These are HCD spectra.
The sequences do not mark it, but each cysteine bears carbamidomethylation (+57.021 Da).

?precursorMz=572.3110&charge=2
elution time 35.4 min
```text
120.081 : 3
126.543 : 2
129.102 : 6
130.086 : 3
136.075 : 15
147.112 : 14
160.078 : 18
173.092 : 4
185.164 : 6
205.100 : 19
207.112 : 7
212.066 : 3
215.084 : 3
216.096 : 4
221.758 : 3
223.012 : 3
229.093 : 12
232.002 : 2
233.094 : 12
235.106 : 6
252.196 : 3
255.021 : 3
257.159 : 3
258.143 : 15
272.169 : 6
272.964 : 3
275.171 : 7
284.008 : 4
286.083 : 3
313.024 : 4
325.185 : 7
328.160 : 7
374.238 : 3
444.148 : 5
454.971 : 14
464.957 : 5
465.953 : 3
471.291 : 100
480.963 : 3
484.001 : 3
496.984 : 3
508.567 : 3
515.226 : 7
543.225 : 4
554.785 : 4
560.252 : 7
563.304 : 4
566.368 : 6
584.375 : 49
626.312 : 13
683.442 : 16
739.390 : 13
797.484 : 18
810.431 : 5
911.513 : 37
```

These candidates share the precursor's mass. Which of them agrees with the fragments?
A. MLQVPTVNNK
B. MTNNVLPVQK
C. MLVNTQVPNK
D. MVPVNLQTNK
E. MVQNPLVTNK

Best fit: B
b and y ions matched to peaks: 1 for A, 9 for B, 1 for C, 1 for D and 1 for E.

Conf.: 99%
Fragment assignments: y1 147.112; y2 275.171; y3 374.238; y4 471.291; y5 584.375; y6 683.442; y7 797.484; b2 233.094; b5 560.252; y1-H2O 129.102; y1-NH3 130.086; y2-H2O 257.159; y2-NH3 258.143; b2-H2O 215.084; b4-NH3 444.148; b5-NH3 543.225; a2 205.100; p-H2O^2 563.304; internal TN 216.096; internal NN 229.093; internal PVQ 325.185; internal NNV 328.160